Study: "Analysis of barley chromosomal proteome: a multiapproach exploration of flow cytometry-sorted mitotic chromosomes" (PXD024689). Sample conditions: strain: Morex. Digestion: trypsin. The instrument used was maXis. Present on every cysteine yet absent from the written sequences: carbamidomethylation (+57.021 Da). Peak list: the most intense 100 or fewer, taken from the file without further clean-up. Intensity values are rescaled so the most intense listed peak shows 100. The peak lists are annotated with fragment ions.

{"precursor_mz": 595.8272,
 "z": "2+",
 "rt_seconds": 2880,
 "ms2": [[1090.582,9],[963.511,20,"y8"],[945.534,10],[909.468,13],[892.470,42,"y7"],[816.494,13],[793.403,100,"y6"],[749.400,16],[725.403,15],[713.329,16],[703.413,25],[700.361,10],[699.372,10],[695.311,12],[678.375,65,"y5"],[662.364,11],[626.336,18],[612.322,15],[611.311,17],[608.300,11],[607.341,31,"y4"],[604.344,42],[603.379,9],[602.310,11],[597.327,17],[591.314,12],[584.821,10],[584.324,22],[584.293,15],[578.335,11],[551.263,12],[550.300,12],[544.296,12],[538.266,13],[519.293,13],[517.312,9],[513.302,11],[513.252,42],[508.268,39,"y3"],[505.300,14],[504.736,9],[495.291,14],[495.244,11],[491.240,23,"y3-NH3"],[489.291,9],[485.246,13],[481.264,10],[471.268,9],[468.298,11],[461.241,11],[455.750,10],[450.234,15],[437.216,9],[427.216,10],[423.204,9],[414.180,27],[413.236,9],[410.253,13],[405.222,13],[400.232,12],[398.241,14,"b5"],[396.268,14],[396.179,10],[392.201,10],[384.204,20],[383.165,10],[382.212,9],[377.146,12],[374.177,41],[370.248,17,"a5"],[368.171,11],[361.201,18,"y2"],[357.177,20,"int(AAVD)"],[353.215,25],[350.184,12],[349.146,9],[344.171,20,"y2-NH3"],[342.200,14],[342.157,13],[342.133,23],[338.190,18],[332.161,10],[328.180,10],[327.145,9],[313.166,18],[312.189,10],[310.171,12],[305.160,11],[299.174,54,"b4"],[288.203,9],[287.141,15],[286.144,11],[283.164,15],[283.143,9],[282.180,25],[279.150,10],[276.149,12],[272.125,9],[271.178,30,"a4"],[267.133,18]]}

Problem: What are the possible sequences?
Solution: VGAAVDAVFWR
Assignment confidence: confident, 99%
Also possible: nothing close

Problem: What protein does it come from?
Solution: Predicted protein (LOC123424465, F2DT93), residues 142 to 152.

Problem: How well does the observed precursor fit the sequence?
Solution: The m/z calculates to 595.8195, so the error is +13.0 ppm.

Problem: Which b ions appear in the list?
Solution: b4 and b5.

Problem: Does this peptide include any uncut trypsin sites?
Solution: The peptide contains none.